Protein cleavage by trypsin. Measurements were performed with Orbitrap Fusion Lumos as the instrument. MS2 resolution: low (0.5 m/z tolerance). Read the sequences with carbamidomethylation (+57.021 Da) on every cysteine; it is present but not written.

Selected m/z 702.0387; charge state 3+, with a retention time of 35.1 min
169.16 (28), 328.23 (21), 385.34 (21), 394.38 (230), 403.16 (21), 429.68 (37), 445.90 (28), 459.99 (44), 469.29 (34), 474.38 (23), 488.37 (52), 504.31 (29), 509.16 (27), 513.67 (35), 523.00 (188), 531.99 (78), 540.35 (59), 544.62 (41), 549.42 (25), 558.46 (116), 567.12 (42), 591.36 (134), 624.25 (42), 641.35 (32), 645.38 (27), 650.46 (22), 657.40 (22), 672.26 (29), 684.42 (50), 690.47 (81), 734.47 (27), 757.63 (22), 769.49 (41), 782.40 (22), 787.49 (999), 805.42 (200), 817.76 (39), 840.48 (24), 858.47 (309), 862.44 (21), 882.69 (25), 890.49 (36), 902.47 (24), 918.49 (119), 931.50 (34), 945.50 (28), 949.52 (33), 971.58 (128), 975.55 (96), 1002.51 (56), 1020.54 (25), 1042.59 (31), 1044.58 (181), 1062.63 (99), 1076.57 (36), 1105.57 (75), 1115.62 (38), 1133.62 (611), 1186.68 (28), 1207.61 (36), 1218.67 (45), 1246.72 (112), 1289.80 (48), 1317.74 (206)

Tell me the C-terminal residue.
Lysine [K].

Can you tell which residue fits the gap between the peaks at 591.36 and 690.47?
The separation is 99.11, consistent with valine (V) at residue mass 99.07.

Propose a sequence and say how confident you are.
{"DIDRFSAIGSALAPVSNAATK": "almost certain"}

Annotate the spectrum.
504.31: y(5), 591.36: y(6), 690.47: y(7), 787.49: y(8), 858.47: y(9), 971.58: y(10), 1042.59: y(11), 1186.68: y(13), 734.47: b(6), 805.42: b(7), 918.49: b(8), 975.55: b(9), 488.37: b(9)^2+, 1062.63: b(10), 531.99: b(10)^2+, 1133.62: b(11), 1246.72: b(12), 1317.74: b(13), 757.63: b(15)^2+, 769.49: y(8)-H2O, 840.48: y(9)-H2O, 1044.58: b(10)-H2O, 523.00: b(10)-H2O^2+, 1115.62: b(11)-H2O, 558.46: b(11)-H2O^2+, 890.49: a(8), 394.38: y(8)^2+ or b(7)-H2O^2+

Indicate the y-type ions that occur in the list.
y5, y6, y7, y8, y9, y10, y11 and y13.

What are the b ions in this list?
b6, b7, b8, b9, b10, b11, b12, b13 and b15.

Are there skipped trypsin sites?
1 found, after R4.

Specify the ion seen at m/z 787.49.
m/z 787.49 is due to y(8), that is, the last 8 residues (PVSNAATK), charge 1+.